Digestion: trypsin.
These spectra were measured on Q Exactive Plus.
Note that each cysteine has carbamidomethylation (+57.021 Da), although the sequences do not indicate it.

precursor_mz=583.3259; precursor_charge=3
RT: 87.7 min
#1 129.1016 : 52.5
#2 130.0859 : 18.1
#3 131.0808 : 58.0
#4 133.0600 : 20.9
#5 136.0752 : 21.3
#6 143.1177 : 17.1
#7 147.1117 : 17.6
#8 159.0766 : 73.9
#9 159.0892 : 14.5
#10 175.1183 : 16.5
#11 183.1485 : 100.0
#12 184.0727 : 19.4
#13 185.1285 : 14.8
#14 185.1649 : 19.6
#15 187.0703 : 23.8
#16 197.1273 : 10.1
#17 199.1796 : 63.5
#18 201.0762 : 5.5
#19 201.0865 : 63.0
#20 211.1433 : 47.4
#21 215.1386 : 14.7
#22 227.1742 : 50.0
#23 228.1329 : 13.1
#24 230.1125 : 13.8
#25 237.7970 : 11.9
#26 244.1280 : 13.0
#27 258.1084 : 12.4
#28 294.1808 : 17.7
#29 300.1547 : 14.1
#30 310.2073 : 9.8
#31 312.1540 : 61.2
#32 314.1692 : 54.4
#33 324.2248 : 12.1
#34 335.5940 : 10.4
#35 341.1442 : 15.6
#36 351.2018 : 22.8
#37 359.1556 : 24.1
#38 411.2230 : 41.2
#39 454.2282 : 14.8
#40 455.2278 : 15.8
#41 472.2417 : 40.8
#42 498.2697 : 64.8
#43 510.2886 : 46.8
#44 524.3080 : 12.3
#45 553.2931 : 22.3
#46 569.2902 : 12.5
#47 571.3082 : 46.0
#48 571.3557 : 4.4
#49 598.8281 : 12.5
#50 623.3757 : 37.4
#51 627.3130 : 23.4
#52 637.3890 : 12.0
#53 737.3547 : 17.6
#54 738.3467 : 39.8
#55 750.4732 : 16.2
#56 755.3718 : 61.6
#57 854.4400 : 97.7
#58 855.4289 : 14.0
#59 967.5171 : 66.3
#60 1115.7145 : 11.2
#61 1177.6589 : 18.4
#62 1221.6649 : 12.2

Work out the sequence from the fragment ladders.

Precursor (3+) at m/z 583.3259: neutral mass 1746.956 Da.

y series, C-terminal end first, starting from the mass of water plus a proton (19.018):
y1 147.1117: +128.0939 = K
y2 294.1808: +147.0691 = F
y3 351.2018: +57.0210 = G
y4 498.2697: +147.0679 = F
y5 627.3130: +129.0433 = E
y6 755.3718: +128.0588 = Q
y7 854.4400: +99.0682 = V
y8 967.5171: +113.0771 = L/I
y10 1177.6589: +210.1418 = a gap (could be L/I + P, in either order)
Interval from the last y ion to the full peptide (MH+): 570.30 = a gap, left open

b-ion ladder, read starting at the N-terminus, from a single proton (1.007):
b2 159.0766: +158.0693 = a gap (could be A + S, or G + T, in either order)
b3 230.1125: +71.0359 = A
b4 359.1556: +129.0431 = E
b5 472.2417: +113.0861 = L/I
b6 571.3082: +99.0665 = V

Combined: [158.0693 Da]AELV[210.1418 Da]LVQEFGFK. These steps give only the mass of each gap. L is written for L/I.

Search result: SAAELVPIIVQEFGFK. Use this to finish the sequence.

Gap 158.0693 -> SA (158.069)
Gap 210.1418 -> PI (210.137)
Calculated mass 1746.956 Da; observed 1746.956 Da.

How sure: secure, 99%
Peak annotations: [(147.1117, "y1"), (294.1808, "y2"), (351.2018, "y3"), (498.2697, "y4"), (627.3130, "y5"), (755.3718, "y6"), (854.4400, "y7"), (967.5171, "y8"), (1177.6589, "y10"), (159.0766, "b2"), (230.1125, "b3"), (359.1556, "b4"), (472.2417, "b5"), (571.3082, "b6"), (129.1016, "y1-H2O"), (130.0859, "y1-NH3"), (737.3547, "y6-H2O"), (738.3467, "y6-NH3"), (341.1442, "b4-H2O"), (454.2282, "b5-H2O"), (553.2931, "b6-H2O"), (131.0808, "a2"), (183.1485, "int(PI-CO)"), (197.1273, "int(VP)"), (199.1796, "int(II-CO)"), (201.0865, "int(AE)"), (211.1433, "int(PI)"), (227.1742, "int(II)"), (228.1329, "int(VQ)"), (258.1084, "int(QE)"), (314.1692, "int(AEL)"), (324.2248, "int(PII)")]